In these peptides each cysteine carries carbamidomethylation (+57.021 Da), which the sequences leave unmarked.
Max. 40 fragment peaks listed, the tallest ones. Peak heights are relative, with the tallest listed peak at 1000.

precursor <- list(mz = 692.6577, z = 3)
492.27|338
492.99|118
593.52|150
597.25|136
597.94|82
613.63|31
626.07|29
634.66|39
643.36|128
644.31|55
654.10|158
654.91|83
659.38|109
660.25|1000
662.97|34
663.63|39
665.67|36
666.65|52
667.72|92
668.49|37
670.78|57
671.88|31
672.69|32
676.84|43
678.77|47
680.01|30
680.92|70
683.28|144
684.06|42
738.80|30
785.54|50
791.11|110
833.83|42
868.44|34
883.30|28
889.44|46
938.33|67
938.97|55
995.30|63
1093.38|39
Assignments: 492.27 = y9++, 593.52 = y17-H3PO4+++, 597.25 = y11++, 660.25 = prec-H3PO4+++, 683.28 = y13++ or a6, 791.11 = y15++, 868.44 = y8-H2O, 883.30 = b8, 889.44 = y17-H3PO4++, 938.33 = y17++, 1093.38 = b10
Plausible peptides:
- SLS(+79.97)QSQGDPLPPAHTGTFR: 65%
- SLSQS(+79.97)QGDPLPPAHTGTFR: 15%
- S(+79.97)LSQSQGDPLPPAHTGTFR: 5%
Too few site-determining ions to place the modification firmly.
Neutral mass: 2074.951 Da

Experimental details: Sampled organism(s): Mus musculus. Enzymatic digestion was performed using trypsin. Source instrument: LTQ Orbitrap. Fragment m/z values are accurate only to about 0.5.